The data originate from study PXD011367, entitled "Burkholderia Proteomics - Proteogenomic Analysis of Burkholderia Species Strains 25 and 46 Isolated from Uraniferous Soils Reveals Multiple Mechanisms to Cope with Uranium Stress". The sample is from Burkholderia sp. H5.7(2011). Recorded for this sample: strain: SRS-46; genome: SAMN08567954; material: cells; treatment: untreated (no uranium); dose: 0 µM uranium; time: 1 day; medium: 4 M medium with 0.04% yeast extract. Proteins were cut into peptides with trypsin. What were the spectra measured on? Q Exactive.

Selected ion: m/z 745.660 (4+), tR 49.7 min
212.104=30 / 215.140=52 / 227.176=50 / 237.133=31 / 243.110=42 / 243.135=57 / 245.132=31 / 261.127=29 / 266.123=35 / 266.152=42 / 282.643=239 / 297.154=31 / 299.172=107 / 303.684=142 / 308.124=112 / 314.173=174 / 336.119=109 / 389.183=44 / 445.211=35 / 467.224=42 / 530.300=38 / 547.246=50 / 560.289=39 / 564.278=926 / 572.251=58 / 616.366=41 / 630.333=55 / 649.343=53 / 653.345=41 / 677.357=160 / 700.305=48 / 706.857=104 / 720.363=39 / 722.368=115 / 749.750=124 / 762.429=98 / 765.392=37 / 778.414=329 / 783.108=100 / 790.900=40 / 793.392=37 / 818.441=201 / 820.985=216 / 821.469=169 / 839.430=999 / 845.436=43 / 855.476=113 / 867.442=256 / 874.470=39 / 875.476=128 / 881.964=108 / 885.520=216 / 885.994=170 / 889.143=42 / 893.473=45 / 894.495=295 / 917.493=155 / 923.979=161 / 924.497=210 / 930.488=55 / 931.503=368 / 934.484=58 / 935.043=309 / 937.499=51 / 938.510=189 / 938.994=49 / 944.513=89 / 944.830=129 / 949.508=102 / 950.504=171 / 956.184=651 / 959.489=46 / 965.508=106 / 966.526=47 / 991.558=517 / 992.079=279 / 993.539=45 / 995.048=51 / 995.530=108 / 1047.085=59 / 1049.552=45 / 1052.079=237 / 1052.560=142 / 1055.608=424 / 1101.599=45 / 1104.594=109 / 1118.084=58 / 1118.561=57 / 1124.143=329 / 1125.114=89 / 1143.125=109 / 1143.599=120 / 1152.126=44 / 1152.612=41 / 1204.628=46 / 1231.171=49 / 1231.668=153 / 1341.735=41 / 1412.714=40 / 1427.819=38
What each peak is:
  467.22 y3+
  564.28 y4+
  282.64 y4++
  677.36 y5+
  778.41 y6+
  934.48 y8+
  1104.59 y10+
  1427.82 y13+
  820.99 y15++
  935.04 y17++
  991.56 y18++
  1055.61 y19++
  1124.14 y20++
  749.75 y20+++
  1231.17 y22++
  875.48 y23+++
  894.50 y24+++
  956.18 y26+++
  299.17 b3+
  881.96 b16++
  938.51 b17++
  995.05 b18++
  1052.08 b20++
  1101.60 b21++
  1152.13 b22++
  547.25 y4-NH3+
  1047.09 y19-NH3++
  1143.13 b22-H2O++
  1143.60 b22-NH3++
  215.14 int(TI)
  227.18 int(LI)
  237.13 int(VH)
  243.11 int(GQG)
  266.12 int(HQ)
  336.12 int(GYD)
Potential peptides:
  IGQGYDVHQLVEGRPLIIGGVTIPYER (confidence 99%)
Mods: none
Explained intensity: 48%
Backbone bonds with an ion: 19 of 26
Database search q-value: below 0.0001
Protein: 2-C-methyl-D-erythritol 2,4-cyclodiphosphate synthase (ispF, A0AAQ0JK08)
Location: 5-31
Residues the ladder does not order: G2-Q3, D6-V7, V11-E12, G13-R14, P15-L16, Y25-R27